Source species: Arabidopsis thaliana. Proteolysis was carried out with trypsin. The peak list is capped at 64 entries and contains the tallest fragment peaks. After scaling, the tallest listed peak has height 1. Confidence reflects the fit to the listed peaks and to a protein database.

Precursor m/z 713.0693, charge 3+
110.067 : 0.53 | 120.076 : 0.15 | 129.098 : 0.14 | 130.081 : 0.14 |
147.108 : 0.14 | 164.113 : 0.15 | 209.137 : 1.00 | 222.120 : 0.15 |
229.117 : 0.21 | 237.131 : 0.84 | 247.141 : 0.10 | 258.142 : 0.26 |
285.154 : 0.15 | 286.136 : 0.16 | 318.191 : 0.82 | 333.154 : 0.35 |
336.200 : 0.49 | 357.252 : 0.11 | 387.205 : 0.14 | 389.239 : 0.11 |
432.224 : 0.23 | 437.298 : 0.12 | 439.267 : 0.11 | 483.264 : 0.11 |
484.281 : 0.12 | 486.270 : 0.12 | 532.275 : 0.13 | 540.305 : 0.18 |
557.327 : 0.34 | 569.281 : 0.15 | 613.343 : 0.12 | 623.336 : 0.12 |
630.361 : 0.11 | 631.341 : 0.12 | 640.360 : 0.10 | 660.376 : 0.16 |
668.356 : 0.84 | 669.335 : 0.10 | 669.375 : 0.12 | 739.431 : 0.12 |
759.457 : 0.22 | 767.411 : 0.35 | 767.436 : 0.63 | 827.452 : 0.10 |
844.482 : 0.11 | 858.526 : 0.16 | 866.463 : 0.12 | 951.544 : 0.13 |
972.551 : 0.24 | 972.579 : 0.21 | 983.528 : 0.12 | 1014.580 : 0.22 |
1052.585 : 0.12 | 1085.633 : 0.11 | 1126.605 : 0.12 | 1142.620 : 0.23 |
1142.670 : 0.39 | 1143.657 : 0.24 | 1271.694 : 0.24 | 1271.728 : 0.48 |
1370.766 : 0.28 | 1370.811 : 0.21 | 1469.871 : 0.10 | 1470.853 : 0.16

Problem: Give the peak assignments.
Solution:
b(2)-H2O++ 110.067
a(2) 209.137
int VE 229.117
b(2) 237.131
y(2)-H2O 258.142
int GQV 285.154
b(3)-H2O 318.191
int FGQ 333.154
b(3) 336.200
y(3) 389.239
int VFGQ 432.224
b(4) 483.264
b(12)-H2O++ 631.341
a(6) 640.360
y(5) 660.376
b(6) 668.356
b(7) 767.411
b(16)-NH3++ 866.463
y(8) 972.551
y(9) 1085.633
y(10) 1142.670
y(11) 1271.694
y(12) 1370.766

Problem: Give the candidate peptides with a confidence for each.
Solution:
#1 HVVFGQVVEGLNVVRDIEK	0.99

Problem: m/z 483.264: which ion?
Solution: m/z 483.264 is due to b(4), that is, the first 4 residues (HVVF), charge 1+.